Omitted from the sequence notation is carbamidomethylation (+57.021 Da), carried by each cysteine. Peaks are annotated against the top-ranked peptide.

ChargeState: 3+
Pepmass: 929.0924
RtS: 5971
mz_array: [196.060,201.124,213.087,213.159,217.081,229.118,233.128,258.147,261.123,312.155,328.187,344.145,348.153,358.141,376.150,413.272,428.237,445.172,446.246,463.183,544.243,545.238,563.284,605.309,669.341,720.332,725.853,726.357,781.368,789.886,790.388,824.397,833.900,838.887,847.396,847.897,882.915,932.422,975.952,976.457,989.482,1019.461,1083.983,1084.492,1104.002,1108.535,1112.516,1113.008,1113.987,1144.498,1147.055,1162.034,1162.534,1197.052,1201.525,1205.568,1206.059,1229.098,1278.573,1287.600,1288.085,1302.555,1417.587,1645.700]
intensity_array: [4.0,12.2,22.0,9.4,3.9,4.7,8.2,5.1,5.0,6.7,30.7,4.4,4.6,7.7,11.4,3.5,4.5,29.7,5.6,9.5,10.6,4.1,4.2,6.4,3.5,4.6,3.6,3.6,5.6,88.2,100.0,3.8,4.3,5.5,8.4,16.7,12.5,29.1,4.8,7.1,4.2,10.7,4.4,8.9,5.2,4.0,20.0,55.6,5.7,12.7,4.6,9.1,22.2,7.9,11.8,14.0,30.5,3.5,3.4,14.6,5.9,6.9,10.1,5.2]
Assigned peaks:
213.087	b2+
348.153	a3+
358.141	b3-H2O+
376.150	b3+
428.237	y3-H2O+
445.172	b4-H2O+
446.246	y3+
463.183	b4+
544.243	b5-H2O+
563.284	y10++
725.853	y15++
726.357	y15++ isotope
781.368	y17-NH3++
789.886	y17++
790.388	y17++ isotope
838.887	y18-NH3++
847.396	y18++
847.897	y18++ isotope
882.915	y19++
975.952	y20++
976.457	y20++ isotope
1019.461	y21++
1083.983	y22++
1084.492	y22++ isotope
1104.002	y23-NH3++
1108.535	y10-NH3+
1112.516	y23++
1162.034	y24++
1162.534	y24++ isotope
1197.052	y25-NH3++
1205.568	y25++
1206.059	y25++ isotope
1278.573	y26-NH3++
Match: DPYSVGESWAN(deam)GAGGPGGPPPVSSDRDR
Probability correct: 90%
Theoretical neutral mass: 2784.2376 Da
Mass error: +6.4 ppm
Bond coverage: 13 of 27
Measured neutral mass: 2784.255 Da
Order taken from the database: D1-P2, G12-A13, G14-G18, P19-D25, R26-R28

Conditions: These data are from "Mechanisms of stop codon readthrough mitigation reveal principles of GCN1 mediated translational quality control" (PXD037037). Species listed for the study: Caenorhabditis elegans and Homo sapiens. Enzymatic digestion was performed using trypsin. Acquisition details: instrument Q Exactive HF, fragmentation HCD.